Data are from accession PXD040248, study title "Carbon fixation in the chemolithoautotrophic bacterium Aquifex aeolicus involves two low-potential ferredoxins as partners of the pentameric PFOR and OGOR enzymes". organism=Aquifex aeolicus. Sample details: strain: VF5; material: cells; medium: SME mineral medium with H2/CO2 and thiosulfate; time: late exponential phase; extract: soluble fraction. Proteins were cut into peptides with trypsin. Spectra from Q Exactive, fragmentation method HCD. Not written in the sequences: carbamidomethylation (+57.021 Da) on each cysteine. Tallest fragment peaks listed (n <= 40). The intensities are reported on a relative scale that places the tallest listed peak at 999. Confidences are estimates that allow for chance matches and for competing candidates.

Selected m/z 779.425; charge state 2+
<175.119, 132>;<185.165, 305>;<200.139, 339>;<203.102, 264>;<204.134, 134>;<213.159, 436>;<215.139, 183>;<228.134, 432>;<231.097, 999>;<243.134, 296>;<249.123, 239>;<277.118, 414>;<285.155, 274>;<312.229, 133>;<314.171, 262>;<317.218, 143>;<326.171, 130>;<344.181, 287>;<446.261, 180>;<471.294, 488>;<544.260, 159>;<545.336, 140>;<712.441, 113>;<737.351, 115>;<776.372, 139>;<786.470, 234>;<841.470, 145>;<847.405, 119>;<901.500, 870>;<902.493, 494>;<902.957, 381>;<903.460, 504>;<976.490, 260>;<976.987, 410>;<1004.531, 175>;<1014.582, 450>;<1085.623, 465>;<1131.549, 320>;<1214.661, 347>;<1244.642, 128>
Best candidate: TEIEALN(+0.98)GAIVELGK (0.99)
Intensity explained: 41%
Cleavages seen: 9 of 14
Species: Aquifex aeolicus
Matched peaks:
<175.119, 132> [?];<185.165, 305> [?];<200.139, 339> [?];<203.102, 264> [a2];<204.134, 134> [y2];<213.159, 436> [?];<215.139, 183> [?];<228.134, 432> [?];<231.097, 999> [b2];<243.134, 296> [?];<249.123, 239> [?];<277.118, 414> [?];<285.155, 274> [?];<312.229, 133> [?];<314.171, 262> [internal-IEA];<317.218, 143> [y3];<326.171, 130> [b3-H2O];<344.181, 287> [b3];<446.261, 180> [y4];<471.294, 488> [?];<544.260, 159> [b5];<545.336, 140> [?];<712.441, 113> [?];<737.351, 115> [?];<776.372, 139> [?];<786.470, 234> [y8];<841.470, 145> [?];<847.405, 119> [?];<901.500, 870> [y9];<902.493, 494> [?];<902.957, 381> [?];<903.460, 504> [?];<976.490, 260> [?];<976.987, 410> [?];<1004.531, 175> [?];<1014.582, 450> [y10];<1085.623, 465> [y11];<1131.549, 320> [?];<1214.661, 347> [y12];<1244.642, 128> [?]